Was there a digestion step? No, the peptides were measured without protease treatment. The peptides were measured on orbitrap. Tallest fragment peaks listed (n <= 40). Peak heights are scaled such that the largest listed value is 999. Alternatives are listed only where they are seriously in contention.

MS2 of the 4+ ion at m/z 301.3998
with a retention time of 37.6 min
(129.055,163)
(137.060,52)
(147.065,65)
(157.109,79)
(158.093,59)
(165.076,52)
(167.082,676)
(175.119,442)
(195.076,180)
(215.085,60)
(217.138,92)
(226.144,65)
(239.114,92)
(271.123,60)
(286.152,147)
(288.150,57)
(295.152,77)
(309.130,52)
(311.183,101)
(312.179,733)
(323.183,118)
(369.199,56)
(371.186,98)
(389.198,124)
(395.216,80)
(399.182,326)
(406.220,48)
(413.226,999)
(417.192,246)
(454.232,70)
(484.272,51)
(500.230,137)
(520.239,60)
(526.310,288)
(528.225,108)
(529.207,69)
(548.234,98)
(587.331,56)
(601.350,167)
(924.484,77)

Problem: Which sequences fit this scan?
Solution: EMREMLTHR
Probability: 0.99

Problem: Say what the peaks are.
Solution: 175.119 y1 | 312.179 y2 | 413.226 y3 | 526.310 y4 | 417.192 b3 | 157.109 y1-H2O | 158.093 y1-NH3 | 295.152 y2-NH3 | 395.216 y3-H2O | 924.484 y7-H2O | 399.182 b3-H2O | 528.225 b4-H2O | 529.207 b4-NH3 | 389.198 a3 | 239.114 internal-TH | 286.152 internal-RE | 288.150 internal-MR | 548.234 internal-MREM

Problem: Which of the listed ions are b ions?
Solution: b3.